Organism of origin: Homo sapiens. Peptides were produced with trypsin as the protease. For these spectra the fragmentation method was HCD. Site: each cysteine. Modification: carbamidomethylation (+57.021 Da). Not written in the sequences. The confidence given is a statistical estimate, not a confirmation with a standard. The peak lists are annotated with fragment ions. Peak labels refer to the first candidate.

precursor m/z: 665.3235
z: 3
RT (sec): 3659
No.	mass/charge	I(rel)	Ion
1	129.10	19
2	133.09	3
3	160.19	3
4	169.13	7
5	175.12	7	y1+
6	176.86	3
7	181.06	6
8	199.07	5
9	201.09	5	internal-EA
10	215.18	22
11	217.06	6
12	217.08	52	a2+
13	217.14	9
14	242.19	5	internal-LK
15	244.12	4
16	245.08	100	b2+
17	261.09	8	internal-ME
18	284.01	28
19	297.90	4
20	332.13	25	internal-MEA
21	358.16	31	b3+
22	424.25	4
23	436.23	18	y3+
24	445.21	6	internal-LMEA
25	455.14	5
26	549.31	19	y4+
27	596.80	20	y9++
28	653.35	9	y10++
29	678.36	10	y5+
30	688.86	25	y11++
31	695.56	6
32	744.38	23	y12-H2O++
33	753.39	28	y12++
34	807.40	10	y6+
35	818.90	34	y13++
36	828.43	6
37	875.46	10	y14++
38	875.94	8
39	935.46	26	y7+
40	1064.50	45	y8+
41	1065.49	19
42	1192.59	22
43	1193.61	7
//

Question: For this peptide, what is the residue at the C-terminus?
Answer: R, arginine.

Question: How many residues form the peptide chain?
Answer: Its length is 16 residues.

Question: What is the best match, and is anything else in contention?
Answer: {"DELMEALKEQEEINFR": "99%"}

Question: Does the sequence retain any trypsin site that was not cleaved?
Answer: Cleavage was missed after K8, for a total of 1.

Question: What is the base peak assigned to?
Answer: m/z 245.08 is b2+: the first 2 residues (DE), charge 1+.